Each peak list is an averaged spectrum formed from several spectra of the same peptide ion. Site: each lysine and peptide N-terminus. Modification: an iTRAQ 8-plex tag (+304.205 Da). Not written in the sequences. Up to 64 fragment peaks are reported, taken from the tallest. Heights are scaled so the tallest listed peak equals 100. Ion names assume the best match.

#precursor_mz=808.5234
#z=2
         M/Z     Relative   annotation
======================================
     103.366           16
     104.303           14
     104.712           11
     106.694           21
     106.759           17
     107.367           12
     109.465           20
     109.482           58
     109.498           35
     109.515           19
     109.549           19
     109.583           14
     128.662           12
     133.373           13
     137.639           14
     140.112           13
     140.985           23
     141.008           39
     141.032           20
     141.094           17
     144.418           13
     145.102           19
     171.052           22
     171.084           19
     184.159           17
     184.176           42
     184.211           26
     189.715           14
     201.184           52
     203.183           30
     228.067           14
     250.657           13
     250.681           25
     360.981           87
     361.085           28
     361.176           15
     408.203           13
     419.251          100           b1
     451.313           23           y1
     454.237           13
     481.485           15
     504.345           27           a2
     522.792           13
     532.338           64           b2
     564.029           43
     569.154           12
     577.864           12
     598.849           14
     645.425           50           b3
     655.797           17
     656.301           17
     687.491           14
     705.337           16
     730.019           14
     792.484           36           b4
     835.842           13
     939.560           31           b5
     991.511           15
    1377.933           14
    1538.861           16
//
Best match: NLLFFLLK
How sure: 0.99
Matched intensity: 23% | Cleavages seen: 6 of 7 | Protein match: Allene oxide synthase, chloroplastic (CYP74A, Q96242)

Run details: Sampled organism(s): Arabidopsis thaliana. Frag. method: HCD.